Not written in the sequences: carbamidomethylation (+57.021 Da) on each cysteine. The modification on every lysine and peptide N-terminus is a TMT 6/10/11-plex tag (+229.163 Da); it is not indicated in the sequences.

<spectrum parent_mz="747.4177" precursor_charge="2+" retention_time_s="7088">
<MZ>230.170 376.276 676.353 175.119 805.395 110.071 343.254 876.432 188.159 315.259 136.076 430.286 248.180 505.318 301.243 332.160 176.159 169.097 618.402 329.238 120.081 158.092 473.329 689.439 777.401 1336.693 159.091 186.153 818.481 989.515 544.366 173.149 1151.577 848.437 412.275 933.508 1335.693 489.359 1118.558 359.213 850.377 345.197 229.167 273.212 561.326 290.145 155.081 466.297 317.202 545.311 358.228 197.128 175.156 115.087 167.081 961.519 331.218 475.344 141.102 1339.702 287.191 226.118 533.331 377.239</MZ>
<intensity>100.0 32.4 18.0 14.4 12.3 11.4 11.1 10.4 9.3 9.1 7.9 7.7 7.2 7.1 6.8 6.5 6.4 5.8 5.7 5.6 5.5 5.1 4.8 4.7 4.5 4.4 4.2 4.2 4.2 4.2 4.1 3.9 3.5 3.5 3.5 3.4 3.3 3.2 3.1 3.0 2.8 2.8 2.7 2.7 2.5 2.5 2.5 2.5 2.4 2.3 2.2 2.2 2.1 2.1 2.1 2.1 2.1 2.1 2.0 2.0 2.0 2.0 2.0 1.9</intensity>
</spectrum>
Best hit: LSMDEALEK [secure, 99%]
Mods: only the fixed ones; Elemental formula: C59[13C]8H114N12[15N]2O21S; Calculated mass: 1492.8213 Da; Error: -0.3 ppm; Matched intensity: 59%; Observed mass: 1492.821 Da; Residues whose order the peaks leave open: none
Explained peaks: 230.170: cleaved tag, 315.259: a1, 343.254: b1, 376.276: y1, 412.275: b2-H2O, 430.286: b2, 505.318: y2, 533.331: a3, 561.326: b3, 618.402: y3, 676.353: b4, 689.439: y4, 777.401: a5, 805.395: b5, 818.481: y5, 848.437: a6, 876.432: b6, 933.508: y6, 961.519: a7, 989.515: b7, 1118.558: b8, 1151.577: y8

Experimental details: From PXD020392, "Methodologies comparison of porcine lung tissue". The sample is from Sus scrofa domesticus. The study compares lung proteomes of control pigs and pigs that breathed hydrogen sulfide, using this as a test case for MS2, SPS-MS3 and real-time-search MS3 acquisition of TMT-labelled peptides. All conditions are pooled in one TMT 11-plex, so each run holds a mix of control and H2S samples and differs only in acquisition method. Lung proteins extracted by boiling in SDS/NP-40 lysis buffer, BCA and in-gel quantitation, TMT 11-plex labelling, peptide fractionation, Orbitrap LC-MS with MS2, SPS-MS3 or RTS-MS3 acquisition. Sample conditions: material: lung tissue; tmt mix: control and hydrogen sulfide inhalation lung samples; fraction: fraction 4. Digest: trypsin. MS/MS on Orbitrap Fusion Lumos, fragmentation by HCD.